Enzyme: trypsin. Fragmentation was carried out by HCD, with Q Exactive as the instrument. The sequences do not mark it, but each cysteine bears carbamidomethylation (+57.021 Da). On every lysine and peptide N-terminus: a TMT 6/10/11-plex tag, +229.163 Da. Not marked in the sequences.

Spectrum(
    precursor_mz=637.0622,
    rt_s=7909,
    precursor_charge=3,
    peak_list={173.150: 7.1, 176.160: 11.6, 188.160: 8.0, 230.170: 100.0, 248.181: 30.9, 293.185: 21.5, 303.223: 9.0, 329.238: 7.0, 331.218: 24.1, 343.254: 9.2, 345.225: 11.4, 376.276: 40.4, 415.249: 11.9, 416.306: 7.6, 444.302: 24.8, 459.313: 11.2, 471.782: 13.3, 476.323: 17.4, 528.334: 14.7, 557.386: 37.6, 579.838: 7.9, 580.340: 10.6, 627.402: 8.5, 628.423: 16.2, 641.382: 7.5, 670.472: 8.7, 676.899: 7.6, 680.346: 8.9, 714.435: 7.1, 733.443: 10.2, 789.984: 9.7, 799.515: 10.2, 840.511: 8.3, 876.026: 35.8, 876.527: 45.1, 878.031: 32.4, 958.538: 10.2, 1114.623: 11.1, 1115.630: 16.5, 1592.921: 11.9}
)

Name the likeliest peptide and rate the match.
TLLASNEAFKK
Estimated probability: 99%

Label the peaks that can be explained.
tag ion 230.170 | a1 303.223 | b1 331.218 | y1 376.276 | a2 416.306 | b2 444.302 | y4++ 476.323 | b3 557.386 | b4 628.423 | y7++ 641.382 | y8++ 676.899 | y9++ 733.443 | y10++ 789.984 | b7 958.538